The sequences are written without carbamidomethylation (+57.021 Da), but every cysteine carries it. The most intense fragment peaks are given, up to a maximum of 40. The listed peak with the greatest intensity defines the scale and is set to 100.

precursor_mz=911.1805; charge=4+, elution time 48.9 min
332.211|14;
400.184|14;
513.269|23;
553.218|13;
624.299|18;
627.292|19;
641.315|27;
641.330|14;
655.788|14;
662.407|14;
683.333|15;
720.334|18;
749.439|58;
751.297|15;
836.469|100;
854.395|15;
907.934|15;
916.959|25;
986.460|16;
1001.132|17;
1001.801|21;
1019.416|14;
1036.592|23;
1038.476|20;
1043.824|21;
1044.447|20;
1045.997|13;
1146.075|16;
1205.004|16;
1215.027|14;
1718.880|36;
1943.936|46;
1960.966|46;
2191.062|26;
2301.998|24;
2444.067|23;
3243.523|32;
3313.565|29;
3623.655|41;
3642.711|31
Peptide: VDNALQSGNSQESVTEQDSKDSTYSLSSTLTLSK and a sodium ion in place of a proton (+21.982 Da), position not fixed by the fragments - 40%
Observed mass: 3640.693 Da
Ion assignments: 662.407 -> y6; 749.439 -> y7; 836.469 -> y8; 1036.592 -> y10; 916.959 -> y17++; 1960.966 -> y18; 2191.062 -> y20; 1001.132 -> y28+++; 1043.824 -> y29+++; 3313.565 -> y31; 400.184 -> b4; 513.269 -> b5; 641.330 -> b6; 986.460 -> b10; 1943.936 -> y18-NH3; 624.299 -> b6-NH3

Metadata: Peptides were generated by digestion with trypsin. The mass spectrometer was Q Exactive.